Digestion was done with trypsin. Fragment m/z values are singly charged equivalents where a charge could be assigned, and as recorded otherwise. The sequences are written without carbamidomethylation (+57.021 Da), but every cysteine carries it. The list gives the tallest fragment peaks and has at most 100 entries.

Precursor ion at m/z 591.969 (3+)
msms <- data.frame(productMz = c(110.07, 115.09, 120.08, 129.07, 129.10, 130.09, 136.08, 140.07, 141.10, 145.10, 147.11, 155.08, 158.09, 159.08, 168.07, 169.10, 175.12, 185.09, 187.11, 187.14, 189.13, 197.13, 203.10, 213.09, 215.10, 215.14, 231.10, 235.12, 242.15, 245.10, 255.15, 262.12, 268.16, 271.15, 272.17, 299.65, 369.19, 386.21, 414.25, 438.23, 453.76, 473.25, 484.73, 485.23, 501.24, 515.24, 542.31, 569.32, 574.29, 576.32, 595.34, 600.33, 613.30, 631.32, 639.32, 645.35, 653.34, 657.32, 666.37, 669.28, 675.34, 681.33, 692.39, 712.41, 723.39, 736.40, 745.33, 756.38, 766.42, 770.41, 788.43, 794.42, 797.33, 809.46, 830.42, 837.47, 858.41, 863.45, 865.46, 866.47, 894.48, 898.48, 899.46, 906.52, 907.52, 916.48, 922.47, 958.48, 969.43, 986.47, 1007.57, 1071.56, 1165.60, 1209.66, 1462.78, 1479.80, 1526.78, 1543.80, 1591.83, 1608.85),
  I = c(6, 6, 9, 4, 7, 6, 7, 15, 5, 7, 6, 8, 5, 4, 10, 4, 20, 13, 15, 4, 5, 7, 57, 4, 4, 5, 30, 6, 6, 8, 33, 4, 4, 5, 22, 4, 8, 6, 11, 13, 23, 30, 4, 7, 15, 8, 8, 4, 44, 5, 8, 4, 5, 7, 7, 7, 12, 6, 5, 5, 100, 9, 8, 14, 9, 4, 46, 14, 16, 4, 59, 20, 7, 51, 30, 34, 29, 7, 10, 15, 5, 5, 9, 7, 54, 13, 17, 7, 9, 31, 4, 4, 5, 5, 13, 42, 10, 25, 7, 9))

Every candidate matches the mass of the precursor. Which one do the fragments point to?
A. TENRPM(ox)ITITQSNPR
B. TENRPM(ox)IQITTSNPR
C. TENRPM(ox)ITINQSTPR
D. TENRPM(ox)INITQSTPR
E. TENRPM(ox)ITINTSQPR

TENRPM(ox)IQITTSNPR, candidate B.

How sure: near certain
Identified fragments:
158.09: y1-NH3
175.12: y1
187.14: internal IT-CO
197.13: internal IT-H2O
203.10: a2
213.09: b2-H2O
215.14: internal IT
231.10: b2
242.15: internal IQ
245.10: internal PM(ox)
255.15: y2-NH3
271.15: internal NR
272.17: y2
299.65: b5 2+
369.19: y3-NH3
386.21: y3
473.25: y4
484.73: b8-H2O 2+
485.23: b8-NH3 2+
501.24: b4
515.24: internal NRPM(ox)
574.29: y5
675.34: y6
681.33: b6-CH4SO
745.33: b6
770.41: y7-H2O
788.43: y7
830.42: a7
858.41: b7
898.48: y8-H2O
899.46: y8-NH3
916.48: y8
922.47: b8-CH4SO
958.48: a8
986.47: b8
1209.66: y11-CH4SO
1479.80: y13-CH4SO
1526.78: y13-NH3
1543.80: y13
1608.85: y14-CH4SO